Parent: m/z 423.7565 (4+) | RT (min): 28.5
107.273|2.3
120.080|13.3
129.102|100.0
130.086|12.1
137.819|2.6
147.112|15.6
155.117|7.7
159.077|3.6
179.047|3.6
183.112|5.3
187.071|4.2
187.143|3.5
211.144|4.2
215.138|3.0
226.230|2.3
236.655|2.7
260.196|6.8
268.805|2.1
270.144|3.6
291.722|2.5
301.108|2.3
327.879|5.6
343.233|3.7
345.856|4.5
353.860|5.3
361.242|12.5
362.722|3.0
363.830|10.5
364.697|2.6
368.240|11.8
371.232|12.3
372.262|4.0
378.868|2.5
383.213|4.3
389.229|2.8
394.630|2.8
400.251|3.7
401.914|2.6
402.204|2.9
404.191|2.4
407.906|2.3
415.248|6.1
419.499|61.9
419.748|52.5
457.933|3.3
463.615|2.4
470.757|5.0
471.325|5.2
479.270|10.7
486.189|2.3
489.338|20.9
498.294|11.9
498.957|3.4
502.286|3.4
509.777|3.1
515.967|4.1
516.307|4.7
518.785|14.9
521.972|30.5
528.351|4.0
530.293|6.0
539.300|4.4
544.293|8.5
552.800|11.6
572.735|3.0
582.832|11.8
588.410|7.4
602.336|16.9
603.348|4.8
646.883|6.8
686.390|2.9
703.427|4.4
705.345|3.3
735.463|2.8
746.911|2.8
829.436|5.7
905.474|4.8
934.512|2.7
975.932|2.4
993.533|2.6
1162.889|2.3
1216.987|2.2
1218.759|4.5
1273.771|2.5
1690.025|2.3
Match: KASIKKGEDFVKTLK (secure)
Modifications: none | Formula: C77H134N20O22 | Mass error: -0.7 ppm | Share of listed intensity explained: 73% | Bond coverage: 12 of 14 | Protein match: Malate dehydrogenase, mitochondrial (MDH2, P40926) | Stretches of unproven order: G7-D9
Matched peaks:
y1-H2O	129.102
precursor-NH3^4	419.499
precursor-NH3^4 isotope	419.748
y14^3	521.972
y4	489.338
b11^2	602.336
y1	147.112
y9^2	518.785
Imm-F	120.080
y3	361.242
y1-NH3	130.086
y13^3	498.294
y6^2	368.240
y10^2	582.832
b10^2	552.800
b9^2	479.270
b10-NH3^2	544.293
y5	588.410
y2	260.196
y11^2	646.883
b2-NH3	183.112
y4-H2O	471.325
b9-NH3^2	470.757
y12^2	703.427
internal-GE	187.071
b14^3	515.967
b5	528.351
y3-H2O	343.233
b4	400.251
b3-NH3	270.144
internal-AS	159.077
internal-TL-CO	187.143
y9-H2O^2	509.777
internal-TL	215.138
y6	735.463
y4-NH3^2	236.655

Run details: Sample from Homo sapiens. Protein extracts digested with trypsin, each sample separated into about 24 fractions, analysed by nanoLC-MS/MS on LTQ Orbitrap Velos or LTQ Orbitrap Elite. For these spectra the fragmentation method was HCD.